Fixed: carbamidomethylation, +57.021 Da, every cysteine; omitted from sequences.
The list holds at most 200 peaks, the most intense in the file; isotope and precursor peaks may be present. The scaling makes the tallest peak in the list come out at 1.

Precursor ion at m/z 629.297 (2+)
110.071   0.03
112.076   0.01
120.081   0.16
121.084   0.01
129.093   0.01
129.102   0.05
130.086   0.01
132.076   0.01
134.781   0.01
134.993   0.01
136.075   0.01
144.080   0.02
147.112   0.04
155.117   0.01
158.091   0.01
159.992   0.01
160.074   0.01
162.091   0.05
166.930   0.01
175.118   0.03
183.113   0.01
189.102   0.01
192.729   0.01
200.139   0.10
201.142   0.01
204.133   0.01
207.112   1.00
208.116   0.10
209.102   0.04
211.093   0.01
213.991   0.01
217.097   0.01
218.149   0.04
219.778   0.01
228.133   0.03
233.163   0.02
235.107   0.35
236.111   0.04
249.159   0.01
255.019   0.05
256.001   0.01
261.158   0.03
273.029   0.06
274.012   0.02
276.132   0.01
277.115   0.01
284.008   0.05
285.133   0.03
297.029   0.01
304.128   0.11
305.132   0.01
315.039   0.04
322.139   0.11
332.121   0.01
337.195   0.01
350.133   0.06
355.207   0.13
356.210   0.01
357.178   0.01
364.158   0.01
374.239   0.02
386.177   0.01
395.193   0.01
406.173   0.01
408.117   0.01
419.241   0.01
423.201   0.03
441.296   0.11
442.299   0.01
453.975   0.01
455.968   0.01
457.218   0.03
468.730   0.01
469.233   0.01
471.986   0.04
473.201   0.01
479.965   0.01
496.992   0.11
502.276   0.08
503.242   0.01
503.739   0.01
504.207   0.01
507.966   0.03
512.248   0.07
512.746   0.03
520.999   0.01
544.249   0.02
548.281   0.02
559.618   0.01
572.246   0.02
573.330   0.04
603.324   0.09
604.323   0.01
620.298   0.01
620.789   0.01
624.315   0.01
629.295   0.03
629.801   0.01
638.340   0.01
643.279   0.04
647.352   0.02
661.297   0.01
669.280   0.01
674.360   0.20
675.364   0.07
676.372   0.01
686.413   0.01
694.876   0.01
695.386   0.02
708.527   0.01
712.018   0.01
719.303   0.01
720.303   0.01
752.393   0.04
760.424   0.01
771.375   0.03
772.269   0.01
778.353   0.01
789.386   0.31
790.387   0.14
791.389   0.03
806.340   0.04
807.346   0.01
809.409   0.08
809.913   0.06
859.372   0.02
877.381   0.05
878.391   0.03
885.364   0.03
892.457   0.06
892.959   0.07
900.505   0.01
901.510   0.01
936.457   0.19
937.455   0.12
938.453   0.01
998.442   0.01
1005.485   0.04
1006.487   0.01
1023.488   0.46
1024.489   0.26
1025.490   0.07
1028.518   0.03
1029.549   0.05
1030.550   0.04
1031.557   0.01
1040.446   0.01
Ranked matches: {"SFSFDATFHAK": 0.99}
Molecular formula: C59H80N14O17
Monoisotopic mass: 1256.5826 Da
Bonds covered: 9 of 10
Protein: Caspase-3 (CASP3, P42574)
Residues: 249-259
Observed mass: 1256.579 Da
Peaks accounted for:
* 207.112 = a2
* 1023.488 = y9
* 235.107 = b2
* 789.386 = y7
* 1024.489 = y9 isotope
* 674.360 = y6
* 936.457 = y8
* 120.081 = immonium F
* 790.387 = y7 isotope
* 355.207 = y3
* 937.455 = y8 isotope
* 304.128 = b3-H2O
* 322.139 = b3
* 200.139 = y2-H2O
* 208.116 = a2 isotope
* 603.324 = y5
* 502.276 = y4
* 675.364 = y6 isotope
* 1025.490 = y9 2nd isotope
* 512.248 = y9++
* 350.133 = internal SFD
* 129.102 = y1-H2O
* 236.111 = b2 isotope
* 1005.485 = y9-H2O
* 218.149 = y2
* 209.102 = internal HA
* 147.112 = y1
* 771.375 = y7-H2O
* 110.071 = immonium H
* 791.389 = y7 2nd isotope
* 512.746 = y9++ isotope
* 629.295 = precursor++
* 457.218 = internal ATFH
* 285.133 = internal FH
* 468.730 = y8++
* 332.121 = internal SFD-H2O
* 629.801 = precursor++ isotope
* 130.086 = y1-NH3
* 1040.446 = b9
* 1006.487 = y9-H2O isotope
* 620.298 = precursor-H2O++
* 604.323 = y5 isotope
* 503.242 = y9-H2O++
* 395.193 = y7++
* 938.453 = y8 2nd isotope
* 305.132 = b3-H2O isotope
* 469.233 = y8++ isotope
* 337.195 = y3-H2O
* 201.142 = y2-H2O isotope
* 356.210 = y3 isotope
* 676.372 = y6 2nd isotope
* 121.084 = immonium F isotope
* 620.789 = precursor-NH3++
* 503.739 = y9-H2O++ isotope
* 217.097 = b2-H2O

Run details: Biological source: Homo sapiens. These are HCD spectra.